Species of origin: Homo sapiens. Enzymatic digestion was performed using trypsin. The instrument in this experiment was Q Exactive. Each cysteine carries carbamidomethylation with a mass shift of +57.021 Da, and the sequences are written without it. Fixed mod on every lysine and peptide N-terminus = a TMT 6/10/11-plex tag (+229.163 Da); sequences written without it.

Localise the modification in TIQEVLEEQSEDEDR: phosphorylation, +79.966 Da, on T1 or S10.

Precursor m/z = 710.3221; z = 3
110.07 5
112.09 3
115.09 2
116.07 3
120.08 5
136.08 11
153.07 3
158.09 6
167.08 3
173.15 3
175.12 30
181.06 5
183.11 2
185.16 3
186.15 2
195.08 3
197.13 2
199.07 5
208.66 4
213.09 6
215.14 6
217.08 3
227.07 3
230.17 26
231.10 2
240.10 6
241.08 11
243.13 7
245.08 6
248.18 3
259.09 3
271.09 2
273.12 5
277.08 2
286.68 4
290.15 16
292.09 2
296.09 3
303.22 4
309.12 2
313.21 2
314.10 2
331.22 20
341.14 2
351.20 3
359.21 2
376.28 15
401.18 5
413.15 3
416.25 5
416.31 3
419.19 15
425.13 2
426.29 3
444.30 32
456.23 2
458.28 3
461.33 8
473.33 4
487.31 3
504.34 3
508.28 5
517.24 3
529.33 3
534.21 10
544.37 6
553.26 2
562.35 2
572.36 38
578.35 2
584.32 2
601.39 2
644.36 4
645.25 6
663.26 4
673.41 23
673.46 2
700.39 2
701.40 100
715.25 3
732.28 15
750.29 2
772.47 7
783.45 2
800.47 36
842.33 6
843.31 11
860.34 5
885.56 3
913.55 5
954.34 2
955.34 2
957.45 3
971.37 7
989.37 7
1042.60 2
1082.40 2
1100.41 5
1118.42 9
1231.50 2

The peptide is TIQEVLEEQS[+79.9663]EDEDR, with the modification on S10. b3 at 572.36, b4 at 701.40 and b5 at 800.47: consistent with S10, not with T1.

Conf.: 0.99
Explained peaks: 112.09 [imm. R-NH3] | 158.09 [y1-NH3] | 175.12 [y1] | 215.14 [internal LE-CO] | 217.08 [internal ED-CO] | 227.07 [internal ED-H2O] | 230.17 [intact tag] | 231.10 [internal EE-CO] | 241.08 [internal EE-H2O] | 243.13 [internal LE] | 245.08 [internal ED] | 259.09 [internal EE] | 273.12 [y2-NH3] | 290.15 [y2] | 303.22 [a1] | 331.22 [b1] | 401.18 [y3-H2O] | 416.31 [a2] | 419.19 [y3] | 426.29 [b2-H2O] | 444.30 [b2] | 534.21 [y4] | 544.37 [a3] | 572.36 [b3] | 645.25 [y5-H2O] | 663.26 [y5] | 673.41 [a4] | 701.40 [b4] | 732.28 [y6-H3PO4] | 772.47 [a5] | 783.45 [b5-NH3] | 800.47 [b5] | 860.34 [y7-H3PO4] | 885.56 [a6] | 913.55 [b6] | 989.37 [y8-H3PO4] | 1042.60 [b7] | 1118.42 [y9-H3PO4] | 1231.50 [y10-H3PO4]